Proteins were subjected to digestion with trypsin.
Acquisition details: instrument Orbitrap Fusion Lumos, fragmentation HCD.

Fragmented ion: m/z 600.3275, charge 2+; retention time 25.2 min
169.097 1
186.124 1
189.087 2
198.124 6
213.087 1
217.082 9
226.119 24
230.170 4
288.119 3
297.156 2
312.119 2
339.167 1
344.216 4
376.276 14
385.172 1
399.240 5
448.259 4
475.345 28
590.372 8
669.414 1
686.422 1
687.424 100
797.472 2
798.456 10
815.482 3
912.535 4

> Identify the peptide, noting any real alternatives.
TDAPQPDVK(tmt)
Confidence: 99%

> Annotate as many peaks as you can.
int(AP) = 169.097, a2 = 189.087, int(PQ-CO) = 198.124, int(PD) = 213.087, b2 = 217.082, int(PQ) = 226.119, cleaved tag = 230.170, b3 = 288.119, int(APQ) = 297.156, y4++ = 344.216, y1 = 376.276, b4 = 385.172, y5-H2O++ = 399.240, y6-NH3++ = 448.259, y2 = 475.345, y3 = 590.372, y4-H2O = 669.414, y4 = 687.424, y5-H2O = 797.472, y5-NH3 = 798.456, y5 = 815.482, y6 = 912.535

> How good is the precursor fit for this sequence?
Expected m/z 600.3271; deviation +0.7 ppm.

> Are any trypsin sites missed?
Zero.

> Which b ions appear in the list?
b2, b3 and b4.